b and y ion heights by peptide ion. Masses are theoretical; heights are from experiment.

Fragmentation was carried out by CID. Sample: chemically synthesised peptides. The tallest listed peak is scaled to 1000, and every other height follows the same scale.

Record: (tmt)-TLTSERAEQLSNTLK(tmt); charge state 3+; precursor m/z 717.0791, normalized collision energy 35
331.218 = 100 "b1"
376.276 = 800 "y1"
444.302 = 133 "b2"
459.266 = 133 "b6²⁺"
489.360 = 533 "y2"
494.785 = 67 "b7²⁺"
516.816 = 100 "y7²⁺"
545.350 = 300 "b3"
559.306 = 600 "b8²⁺"
581.337 = 67 "y8²⁺"
590.407 = 233 "y3"
623.335 = 433 "b9²⁺"
632.382 = 433 "b4"
679.878 = 233 "b10²⁺"
694.907 = 1000 "y10²⁺"
704.450 = 400 "y4"
723.393 = 100 "b11²⁺"
759.428 = 33 "y11²⁺"
761.424 = 300 "b5"
780.415 = 367 "b12²⁺"
791.482 = 400 "y5"
802.944 = 367 "y12²⁺"
830.939 = 533 "b13²⁺"
853.468 = 433 "y13²⁺"
887.481 = 467 "b14²⁺"
904.567 = 700 "y6"
910.010 = 533 "y14²⁺"
917.525 = 67 "b6"
988.562 = 367 "b7"
1032.625 = 333 "y7"
1117.605 = 100 "b8"
1161.668 = 67 "y8"

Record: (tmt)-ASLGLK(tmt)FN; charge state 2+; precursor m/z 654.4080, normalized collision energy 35
301.207 = 190 "b1"
375.739 = 100 "y4²⁺"
388.239 = 180 "b2"
501.323 = 290 "b3"
514.847 = 1000 "b6²⁺"
558.345 = 170 "b4"
588.381 = 690 "b7²⁺"
637.387 = 200 "y3"
671.429 = 130 "b5"
750.471 = 70 "y4"
807.493 = 330 "y5"
920.577 = 120 "y6"
1007.609 = 250 "y7"
1028.687 = 10 "b6"

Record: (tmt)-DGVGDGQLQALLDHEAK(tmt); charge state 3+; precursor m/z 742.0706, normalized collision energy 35
345.197 = 122 "b1"
357.211 = 306 "y4²⁺"
376.276 = 224 "y1"
402.219 = 20 "b2"
414.724 = 82 "y5²⁺"
447.313 = 571 "y2"
471.266 = 82 "y6²⁺"
501.287 = 224 "b3"
527.808 = 61 "y7²⁺"
558.308 = 143 "b4"
563.327 = 102 "y8²⁺"
576.355 = 571 "y3"
627.356 = 41 "y9²⁺"
673.335 = 1000 "b5"
683.898 = 224 "y10²⁺"
713.414 = 694 "y4"
730.357 = 184 "b6"
776.438 = 469 "y12²⁺"
824.928 = 184 "b14²⁺"
828.441 = 571 "y5"
833.952 = 20 "y13²⁺"
858.415 = 551 "b7"
862.462 = 163 "y14²⁺"
889.450 = 551 "b15²⁺"
911.997 = 20 "y15²⁺"
924.968 = 224 "b16²⁺"
940.507 = 204 "y16²⁺"
941.525 = 469 "y6"
971.500 = 184 "b8"
1054.609 = 143 "y7"
1099.558 = 102 "b9"
1125.646 = 102 "y8"
1170.595 = 122 "b10"
1253.705 = 20 "y9"
1283.679 = 102 "b11"
1396.763 = 82 "b12"
1511.790 = 163 "b13"

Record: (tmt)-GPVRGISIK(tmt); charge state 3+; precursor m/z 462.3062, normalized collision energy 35
188.642 = 30 "y1²⁺"
245.184 = 20 "y2²⁺"
287.192 = 150 "b1"
288.700 = 20 "y3²⁺"
320.211 = 710 "b4²⁺"
348.721 = 110 "b5²⁺"
373.752 = 10 "y5²⁺"
376.276 = 1000 "y1"
384.244 = 40 "b2"
405.263 = 70 "b6²⁺"
448.779 = 190 "b7²⁺"
451.803 = 40 "y6²⁺"
483.313 = 380 "b3"
489.360 = 430 "y2"
501.337 = 40 "y7²⁺"
505.321 = 190 "b8²⁺"
549.863 = 230 "y8²⁺"
576.392 = 890 "y3"
639.414 = 20 "b4"
689.476 = 90 "y4"
746.497 = 460 "y5"
809.519 = 10 "b6"
896.552 = 20 "b7"
1001.667 = 10 "y7"
1009.636 = 20 "b8"

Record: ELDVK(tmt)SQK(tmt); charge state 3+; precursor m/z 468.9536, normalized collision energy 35
243.134 = 50 "b2"
252.671 = 40 "y2²⁺"
296.187 = 130 "y3²⁺"
358.161 = 60 "b3"
376.276 = 1000 "y1"
407.747 = 270 "b5²⁺"
451.263 = 420 "b6²⁺"
457.229 = 590 "b4"
474.816 = 460 "y4²⁺"
504.334 = 240 "y2"
515.293 = 280 "b7²⁺"
524.350 = 210 "y5²⁺"
581.863 = 480 "y6²⁺"
591.366 = 600 "y3"
638.405 = 20 "y7²⁺"
814.487 = 20 "b5"

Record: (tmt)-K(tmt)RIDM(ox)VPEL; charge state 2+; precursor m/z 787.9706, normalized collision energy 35
358.197 = 170 "y3"
457.266 = 10 "y4"
486.324 = 1000 "b4²⁺"
559.841 = 140 "b5²⁺"
587.428 = 40 "b1"
604.301 = 40 "y5"
609.376 = 210 "b6²⁺"
657.902 = 40 "b7²⁺"
722.423 = 280 "b8²⁺"
743.529 = 40 "b2"
856.613 = 10 "b3"
971.640 = 270 "b4"
988.513 = 20 "y8"
1217.744 = 60 "b6"

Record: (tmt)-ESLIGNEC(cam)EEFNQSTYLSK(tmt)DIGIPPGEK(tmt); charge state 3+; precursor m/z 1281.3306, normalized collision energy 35
376.276 = 50 "y1"
446.245 = 40 "b2"
505.318 = 20 "y2"
559.329 = 80 "b3"
562.340 = 90 "y3"
659.393 = 150 "y4"
672.413 = 100 "b4"
729.434 = 30 "b5"
756.445 = 1000 "y5"
799.980 = 40 "y11²⁺"
843.477 = 80 "b6"
856.522 = 40 "y12²⁺"
869.529 = 50 "y6"
926.551 = 90 "y7"
938.053 = 30 "y13²⁺"
972.520 = 100 "b7"
988.577 = 50 "y14²⁺"
1032.093 = 40 "y15²⁺"
1039.635 = 140 "y8"
1096.122 = 60 "y16²⁺"
1132.551 = 40 "b8"
1153.144 = 60 "y17²⁺"
1154.662 = 70 "y9"
1226.678 = 60 "y18²⁺"
1261.593 = 50 "b9"
1344.665 = 60 "b19²⁺"
1355.721 = 20 "y20²⁺"
1390.636 = 80 "b10"
1402.178 = 480 "b20²⁺"
1435.736 = 60 "y21²⁺"
1458.720 = 140 "b21²⁺"
1487.231 = 180 "b22²⁺"
1500.257 = 20 "y22²⁺"
1511.920 = 40 "y10"
1537.704 = 40 "b11"
1543.773 = 870 "b23²⁺"
1585.789 = 90 "y24²⁺"
1592.300 = 20 "b24²⁺"
1598.952 = 30 "y11"
1651.747 = 40 "b12"
1698.874 = 20 "y26²⁺"
1712.036 = 20 "y12"
1733.858 = 70 "b27²⁺"
1742.390 = 20 "y27²⁺"
1779.806 = 40 "b13"
1866.838 = 20 "b14"
1875.099 = 10 "y13"

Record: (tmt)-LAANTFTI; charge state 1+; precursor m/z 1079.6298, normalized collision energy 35
343.254 = 100 "b1"
414.291 = 190 "b2"
485.328 = 210 "b3"
599.371 = 370 "b4"
700.419 = 550 "b5"
737.383 = 10 "y7"
847.488 = 910 "b6"
948.535 = 1000 "b7"

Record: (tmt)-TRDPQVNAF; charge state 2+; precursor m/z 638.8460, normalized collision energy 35
237.123 = 20 "y2"
331.218 = 10 "b1"
350.203 = 20 "b4²⁺"
351.166 = 20 "y3"
414.232 = 120 "b5²⁺"
450.235 = 150 "y4"
463.766 = 130 "b6²⁺"
487.319 = 40 "b2"
520.788 = 910 "b7²⁺"
556.307 = 710 "b8²⁺"
602.346 = 1000 "b3"
675.346 = 560 "y6"
827.457 = 70 "b5"
926.526 = 130 "b6"
946.474 = 20 "y8"
1040.569 = 50 "b7"
1111.606 = 20 "b8"

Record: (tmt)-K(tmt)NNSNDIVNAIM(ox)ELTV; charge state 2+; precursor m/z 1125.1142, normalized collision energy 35
587.428 = 40 "b1"
608.296 = 10 "y5"
672.388 = 100 "b8²⁺"
701.471 = 30 "b2"
721.380 = 40 "y6"
729.409 = 280 "b9²⁺"
764.928 = 420 "b10²⁺"
815.514 = 40 "b3"
821.470 = 390 "b11²⁺"
894.988 = 210 "b12²⁺"
902.546 = 30 "b4"
906.460 = 10 "y8"
959.509 = 1000 "b13²⁺"
1016.589 = 860 "b5"
1066.575 = 480 "b15²⁺"
1131.616 = 210 "b6"
1244.700 = 170 "b7"
1343.768 = 280 "b8"
1457.811 = 100 "b9"
1528.848 = 110 "b10"
1641.932 = 180 "b11"
1788.968 = 10 "b12"

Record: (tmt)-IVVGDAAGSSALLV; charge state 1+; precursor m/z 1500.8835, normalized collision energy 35
442.323 = 91 "b2"
541.391 = 159 "b3"
598.413 = 45 "b4"
713.440 = 1000 "b5"
784.477 = 273 "b6"
855.514 = 318 "b7"
912.535 = 159 "b8"
999.567 = 182 "b9"
1059.568 = 45 "y12"
1086.599 = 136 "b10"
1157.636 = 364 "b11"
1158.636 = 841 "y13"
1270.720 = 455 "b12"
1383.804 = 273 "b13"